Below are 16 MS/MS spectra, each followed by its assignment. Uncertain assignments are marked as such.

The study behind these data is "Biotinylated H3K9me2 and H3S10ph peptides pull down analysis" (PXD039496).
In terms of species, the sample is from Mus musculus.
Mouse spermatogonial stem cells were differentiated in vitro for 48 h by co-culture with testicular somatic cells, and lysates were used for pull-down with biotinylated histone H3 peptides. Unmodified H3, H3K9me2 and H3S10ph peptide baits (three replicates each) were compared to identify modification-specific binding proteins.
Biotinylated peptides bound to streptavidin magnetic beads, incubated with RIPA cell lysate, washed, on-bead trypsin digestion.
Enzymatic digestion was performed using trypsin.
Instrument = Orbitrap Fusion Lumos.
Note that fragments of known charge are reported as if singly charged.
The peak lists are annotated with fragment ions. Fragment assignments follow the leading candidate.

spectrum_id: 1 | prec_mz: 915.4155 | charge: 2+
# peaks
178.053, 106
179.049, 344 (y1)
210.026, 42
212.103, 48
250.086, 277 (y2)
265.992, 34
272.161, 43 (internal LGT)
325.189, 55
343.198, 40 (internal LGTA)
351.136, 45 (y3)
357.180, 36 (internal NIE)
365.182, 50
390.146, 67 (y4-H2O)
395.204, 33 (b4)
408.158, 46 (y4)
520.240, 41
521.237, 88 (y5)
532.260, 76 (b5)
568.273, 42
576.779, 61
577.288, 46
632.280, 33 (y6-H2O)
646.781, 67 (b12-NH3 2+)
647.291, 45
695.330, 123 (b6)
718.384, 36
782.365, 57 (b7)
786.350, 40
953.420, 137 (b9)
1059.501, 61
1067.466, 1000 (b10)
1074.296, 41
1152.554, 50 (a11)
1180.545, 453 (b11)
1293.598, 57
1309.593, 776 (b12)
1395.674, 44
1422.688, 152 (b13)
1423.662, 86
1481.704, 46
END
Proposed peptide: TGVHHYSGNNIELGTAC(+57.02) - very high
Mods: carbamidomethylation on C17; Protein match: Large ribosomal subunit protein eL30 (Rpl30, P62889); Species: Mus musculus

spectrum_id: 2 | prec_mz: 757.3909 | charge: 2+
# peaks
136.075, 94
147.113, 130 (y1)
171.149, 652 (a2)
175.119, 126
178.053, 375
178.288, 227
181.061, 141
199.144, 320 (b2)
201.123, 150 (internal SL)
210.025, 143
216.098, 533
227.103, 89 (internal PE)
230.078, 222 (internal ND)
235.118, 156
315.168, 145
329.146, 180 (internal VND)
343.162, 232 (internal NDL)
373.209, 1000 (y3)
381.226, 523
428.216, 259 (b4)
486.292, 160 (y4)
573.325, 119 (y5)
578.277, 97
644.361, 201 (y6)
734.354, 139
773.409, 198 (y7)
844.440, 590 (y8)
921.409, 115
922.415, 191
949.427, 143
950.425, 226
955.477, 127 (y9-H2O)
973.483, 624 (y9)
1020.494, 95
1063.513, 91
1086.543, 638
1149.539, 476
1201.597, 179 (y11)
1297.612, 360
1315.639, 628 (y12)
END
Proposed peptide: VVNDLEAEASLPEK - very high
Mods: none; Protein match: Nucleolar protein 16 (Nop16, Q9CPT5); Species: Mus musculus

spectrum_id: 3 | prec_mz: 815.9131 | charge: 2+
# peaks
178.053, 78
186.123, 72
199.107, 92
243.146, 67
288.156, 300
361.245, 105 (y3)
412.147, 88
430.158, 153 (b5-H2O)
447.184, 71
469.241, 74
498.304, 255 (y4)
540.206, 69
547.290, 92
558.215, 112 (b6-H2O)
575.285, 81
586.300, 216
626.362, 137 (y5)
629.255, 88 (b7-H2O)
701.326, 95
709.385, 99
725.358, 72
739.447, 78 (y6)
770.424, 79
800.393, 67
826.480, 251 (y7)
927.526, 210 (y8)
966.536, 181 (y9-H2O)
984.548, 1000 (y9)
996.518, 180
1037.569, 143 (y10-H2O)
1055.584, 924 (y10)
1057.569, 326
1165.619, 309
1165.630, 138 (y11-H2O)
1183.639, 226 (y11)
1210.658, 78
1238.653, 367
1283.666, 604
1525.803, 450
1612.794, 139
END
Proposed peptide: SSDGTQAGTSIQHTLK - high
Mods: none

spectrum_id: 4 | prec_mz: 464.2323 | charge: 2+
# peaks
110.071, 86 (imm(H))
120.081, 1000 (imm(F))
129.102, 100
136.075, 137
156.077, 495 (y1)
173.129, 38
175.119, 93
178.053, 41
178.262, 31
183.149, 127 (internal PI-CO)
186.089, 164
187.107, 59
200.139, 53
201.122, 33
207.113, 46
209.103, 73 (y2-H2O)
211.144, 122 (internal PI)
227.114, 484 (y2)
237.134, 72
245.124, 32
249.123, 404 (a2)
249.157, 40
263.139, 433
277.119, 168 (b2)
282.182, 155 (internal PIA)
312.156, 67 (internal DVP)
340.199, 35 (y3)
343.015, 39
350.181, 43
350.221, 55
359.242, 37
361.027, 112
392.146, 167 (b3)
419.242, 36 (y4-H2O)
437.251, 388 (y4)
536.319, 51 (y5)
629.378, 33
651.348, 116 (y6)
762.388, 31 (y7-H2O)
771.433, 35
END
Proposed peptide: FEDVPIAH - very high
Mods: none; Protein match: Small ribosomal subunit protein uS11m (Mrps11, Q9DCA2); Species: Mus musculus

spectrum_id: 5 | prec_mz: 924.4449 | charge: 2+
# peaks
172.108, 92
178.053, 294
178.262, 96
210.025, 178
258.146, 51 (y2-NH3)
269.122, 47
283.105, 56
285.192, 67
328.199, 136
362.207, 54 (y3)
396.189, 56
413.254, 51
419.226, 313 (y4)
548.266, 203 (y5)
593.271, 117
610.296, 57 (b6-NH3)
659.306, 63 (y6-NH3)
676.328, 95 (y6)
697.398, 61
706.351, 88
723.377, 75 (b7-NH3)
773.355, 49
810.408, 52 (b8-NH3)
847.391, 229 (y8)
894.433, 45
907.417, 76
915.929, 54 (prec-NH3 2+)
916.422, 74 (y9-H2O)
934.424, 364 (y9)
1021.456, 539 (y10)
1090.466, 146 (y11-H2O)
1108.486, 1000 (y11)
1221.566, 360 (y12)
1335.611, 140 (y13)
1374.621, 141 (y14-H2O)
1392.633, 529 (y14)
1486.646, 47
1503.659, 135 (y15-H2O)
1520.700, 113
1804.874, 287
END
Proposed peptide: LGRQ(+0.98)GNLSSSGNQEGSQK - moderate; alternatively LGRQGN(+0.98)LSSSGNQEGSQK - very low
Protein match: Filaggrin-2 (FLG2, Q5D862); Species: Homo sapiens

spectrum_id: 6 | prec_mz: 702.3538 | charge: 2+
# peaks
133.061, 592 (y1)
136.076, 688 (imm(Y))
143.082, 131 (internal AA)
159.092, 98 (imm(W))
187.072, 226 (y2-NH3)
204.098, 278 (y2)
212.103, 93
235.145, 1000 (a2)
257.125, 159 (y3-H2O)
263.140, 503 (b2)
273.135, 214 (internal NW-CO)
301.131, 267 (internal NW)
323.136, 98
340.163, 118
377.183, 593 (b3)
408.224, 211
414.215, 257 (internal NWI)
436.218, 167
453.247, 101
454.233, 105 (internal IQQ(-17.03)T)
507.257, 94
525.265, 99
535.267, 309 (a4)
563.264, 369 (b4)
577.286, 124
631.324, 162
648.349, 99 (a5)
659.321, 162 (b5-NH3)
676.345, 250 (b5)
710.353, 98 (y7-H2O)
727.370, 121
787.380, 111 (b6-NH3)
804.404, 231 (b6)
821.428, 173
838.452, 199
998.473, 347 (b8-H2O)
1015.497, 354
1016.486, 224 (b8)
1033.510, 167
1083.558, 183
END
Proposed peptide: YVNWIQQ(-17.03)TIAAN - low; alternatively YVNWIQ(-17.03)QTIAAN - very low

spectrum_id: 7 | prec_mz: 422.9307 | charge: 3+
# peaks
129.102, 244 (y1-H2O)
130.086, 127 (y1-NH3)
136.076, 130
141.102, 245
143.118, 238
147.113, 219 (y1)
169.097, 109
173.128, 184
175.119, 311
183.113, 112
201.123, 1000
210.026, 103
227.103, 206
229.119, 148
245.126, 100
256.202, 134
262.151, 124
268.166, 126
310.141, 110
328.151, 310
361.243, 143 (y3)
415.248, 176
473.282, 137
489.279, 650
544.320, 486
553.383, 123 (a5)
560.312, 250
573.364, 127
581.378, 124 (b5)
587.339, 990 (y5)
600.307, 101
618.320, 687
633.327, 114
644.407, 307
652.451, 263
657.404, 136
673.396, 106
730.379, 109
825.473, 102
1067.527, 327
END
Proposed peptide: (+57.02)-KKVPAVPETLK - very low

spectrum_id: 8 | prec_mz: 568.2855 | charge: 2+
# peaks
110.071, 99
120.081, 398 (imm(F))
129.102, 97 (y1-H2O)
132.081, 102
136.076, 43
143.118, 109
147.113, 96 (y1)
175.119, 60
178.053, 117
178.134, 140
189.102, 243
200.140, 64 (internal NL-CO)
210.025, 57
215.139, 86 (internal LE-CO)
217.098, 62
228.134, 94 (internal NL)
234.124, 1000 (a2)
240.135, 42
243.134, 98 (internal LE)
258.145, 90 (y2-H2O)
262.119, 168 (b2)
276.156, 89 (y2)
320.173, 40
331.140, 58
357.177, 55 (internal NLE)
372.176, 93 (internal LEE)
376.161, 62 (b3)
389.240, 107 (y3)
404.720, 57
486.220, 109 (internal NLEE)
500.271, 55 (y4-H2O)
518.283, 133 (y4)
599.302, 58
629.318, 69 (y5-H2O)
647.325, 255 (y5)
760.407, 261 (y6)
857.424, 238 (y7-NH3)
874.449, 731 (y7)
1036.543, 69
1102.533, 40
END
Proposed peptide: (+57.02)-GFNLEELEK - moderate

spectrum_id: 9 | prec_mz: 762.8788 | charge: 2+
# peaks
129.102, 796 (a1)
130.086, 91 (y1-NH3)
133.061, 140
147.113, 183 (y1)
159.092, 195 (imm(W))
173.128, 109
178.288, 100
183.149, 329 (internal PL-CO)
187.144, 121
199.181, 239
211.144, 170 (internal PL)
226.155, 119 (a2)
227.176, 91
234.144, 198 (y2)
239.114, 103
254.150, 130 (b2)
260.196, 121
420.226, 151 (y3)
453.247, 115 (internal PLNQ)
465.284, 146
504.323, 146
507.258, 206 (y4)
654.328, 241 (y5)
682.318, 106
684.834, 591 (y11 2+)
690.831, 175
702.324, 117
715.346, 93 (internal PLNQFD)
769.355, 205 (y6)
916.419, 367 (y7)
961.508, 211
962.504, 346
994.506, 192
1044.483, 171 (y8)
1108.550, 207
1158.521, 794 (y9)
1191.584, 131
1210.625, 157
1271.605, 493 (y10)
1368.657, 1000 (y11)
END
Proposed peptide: (+57.02)-VPLNQFDFSWSK - moderate

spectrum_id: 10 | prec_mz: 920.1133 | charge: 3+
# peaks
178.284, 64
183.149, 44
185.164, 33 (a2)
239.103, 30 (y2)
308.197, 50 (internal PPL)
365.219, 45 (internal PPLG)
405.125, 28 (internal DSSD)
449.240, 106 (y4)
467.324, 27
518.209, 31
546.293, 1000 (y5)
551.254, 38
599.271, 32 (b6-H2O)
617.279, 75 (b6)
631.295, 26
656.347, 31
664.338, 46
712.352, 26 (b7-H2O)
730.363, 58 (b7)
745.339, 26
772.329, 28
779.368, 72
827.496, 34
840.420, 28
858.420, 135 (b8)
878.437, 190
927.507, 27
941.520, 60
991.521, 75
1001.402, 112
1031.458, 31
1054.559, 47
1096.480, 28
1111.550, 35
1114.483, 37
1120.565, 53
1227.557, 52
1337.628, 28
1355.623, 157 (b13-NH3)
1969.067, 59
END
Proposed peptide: LVDSSDIQPVGTC(+57.02)EQGGDLLQPPLGY - high
Mods: carbamidomethylation on C13; Protein match: Scm polycomb group protein like 2 (Scml2, B1AVB3); Species: Mus musculus

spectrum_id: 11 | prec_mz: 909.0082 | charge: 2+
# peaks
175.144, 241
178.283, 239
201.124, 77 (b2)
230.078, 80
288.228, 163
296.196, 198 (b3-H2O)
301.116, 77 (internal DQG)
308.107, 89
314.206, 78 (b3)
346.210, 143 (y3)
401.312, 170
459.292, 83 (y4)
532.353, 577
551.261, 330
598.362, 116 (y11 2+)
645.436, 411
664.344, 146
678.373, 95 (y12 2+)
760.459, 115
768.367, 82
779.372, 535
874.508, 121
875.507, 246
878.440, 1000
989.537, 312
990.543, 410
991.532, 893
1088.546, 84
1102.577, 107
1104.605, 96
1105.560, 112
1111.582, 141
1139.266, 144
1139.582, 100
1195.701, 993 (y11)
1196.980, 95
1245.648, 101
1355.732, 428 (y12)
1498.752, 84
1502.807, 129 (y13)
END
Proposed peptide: LSLFC(+57.02)PLDQGLLIAQK as its M+1 isotope - high
Mods: carbamidomethylation on C5; Protein match: Testis-expressed protein 11 (Tex11, Q14AT2); Species: Mus musculus

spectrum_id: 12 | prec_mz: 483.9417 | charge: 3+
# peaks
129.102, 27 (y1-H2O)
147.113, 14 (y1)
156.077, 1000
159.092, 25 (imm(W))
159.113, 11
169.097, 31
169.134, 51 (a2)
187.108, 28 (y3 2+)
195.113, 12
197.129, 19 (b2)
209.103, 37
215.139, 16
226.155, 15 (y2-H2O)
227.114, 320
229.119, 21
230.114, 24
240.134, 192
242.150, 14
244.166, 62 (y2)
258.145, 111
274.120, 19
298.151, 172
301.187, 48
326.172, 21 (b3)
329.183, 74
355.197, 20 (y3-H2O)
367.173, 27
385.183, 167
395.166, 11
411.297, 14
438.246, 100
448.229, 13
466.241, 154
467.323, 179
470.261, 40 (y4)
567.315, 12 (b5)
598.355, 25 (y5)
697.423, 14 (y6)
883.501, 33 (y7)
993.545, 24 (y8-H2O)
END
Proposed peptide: PVEIQWVKPEPK - high
Mods: none; Protein match: Ribosome biogenesis protein BRX1 homolog (Brix1, Q9DCA5); Species: Mus musculus

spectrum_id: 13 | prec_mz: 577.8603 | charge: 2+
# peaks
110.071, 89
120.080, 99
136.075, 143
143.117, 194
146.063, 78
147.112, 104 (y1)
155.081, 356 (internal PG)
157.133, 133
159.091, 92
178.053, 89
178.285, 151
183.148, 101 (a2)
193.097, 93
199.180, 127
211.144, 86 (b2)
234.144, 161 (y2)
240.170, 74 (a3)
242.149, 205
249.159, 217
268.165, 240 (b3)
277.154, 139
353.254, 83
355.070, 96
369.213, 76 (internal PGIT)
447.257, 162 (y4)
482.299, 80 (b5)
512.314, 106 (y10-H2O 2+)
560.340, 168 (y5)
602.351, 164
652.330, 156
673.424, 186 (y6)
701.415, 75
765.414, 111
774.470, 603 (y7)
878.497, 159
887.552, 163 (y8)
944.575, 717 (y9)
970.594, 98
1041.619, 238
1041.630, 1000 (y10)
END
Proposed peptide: IPGITLLNVSK - very high
Mods: none; Protein match: Large ribosomal subunit protein uL4 (Rpl4, Q9D8E6); Species: Mus musculus

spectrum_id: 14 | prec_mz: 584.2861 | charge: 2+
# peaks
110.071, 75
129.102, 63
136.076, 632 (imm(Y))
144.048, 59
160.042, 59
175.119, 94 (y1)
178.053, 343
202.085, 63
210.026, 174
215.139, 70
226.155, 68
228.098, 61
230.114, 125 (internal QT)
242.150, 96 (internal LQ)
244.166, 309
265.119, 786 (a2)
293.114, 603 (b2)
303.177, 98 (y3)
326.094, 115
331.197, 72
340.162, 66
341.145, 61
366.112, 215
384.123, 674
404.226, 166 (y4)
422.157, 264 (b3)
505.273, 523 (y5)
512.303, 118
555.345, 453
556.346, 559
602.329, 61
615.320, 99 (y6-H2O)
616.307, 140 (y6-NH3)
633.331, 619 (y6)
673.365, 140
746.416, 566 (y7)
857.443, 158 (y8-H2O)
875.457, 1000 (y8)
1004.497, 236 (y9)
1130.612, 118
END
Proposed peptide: YEELQTTAGR - moderate

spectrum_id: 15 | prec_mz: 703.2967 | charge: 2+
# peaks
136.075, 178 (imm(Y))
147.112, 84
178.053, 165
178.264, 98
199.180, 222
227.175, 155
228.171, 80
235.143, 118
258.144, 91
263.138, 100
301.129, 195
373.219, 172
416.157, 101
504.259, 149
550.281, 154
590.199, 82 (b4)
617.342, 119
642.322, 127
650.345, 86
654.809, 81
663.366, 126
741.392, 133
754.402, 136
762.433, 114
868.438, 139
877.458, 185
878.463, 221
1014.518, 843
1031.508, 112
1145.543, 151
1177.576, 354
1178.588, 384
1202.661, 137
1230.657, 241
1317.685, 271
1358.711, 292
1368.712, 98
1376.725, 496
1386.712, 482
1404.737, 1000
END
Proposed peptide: YC(+57.02)HEVGPC(+57.02)AEAL - low

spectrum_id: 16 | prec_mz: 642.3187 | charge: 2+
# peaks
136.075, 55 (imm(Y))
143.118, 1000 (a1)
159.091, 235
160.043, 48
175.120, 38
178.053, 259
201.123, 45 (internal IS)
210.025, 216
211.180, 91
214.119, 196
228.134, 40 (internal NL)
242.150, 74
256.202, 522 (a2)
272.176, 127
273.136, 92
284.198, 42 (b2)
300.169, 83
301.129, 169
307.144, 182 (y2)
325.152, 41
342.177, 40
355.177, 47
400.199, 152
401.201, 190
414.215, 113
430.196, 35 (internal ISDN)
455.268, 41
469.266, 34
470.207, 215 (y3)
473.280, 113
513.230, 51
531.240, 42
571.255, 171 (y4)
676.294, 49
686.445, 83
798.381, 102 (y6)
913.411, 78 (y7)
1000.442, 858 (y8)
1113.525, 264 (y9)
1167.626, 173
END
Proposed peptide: (+57.02)-IISDNLTYC(+57.02)K - high
Mods: carbamidomethylation on the N-terminus and carbamidomethylation on C9; Protein match: Nucleolar protein 58 (Nop58, Q6DFW4); Species: Mus musculus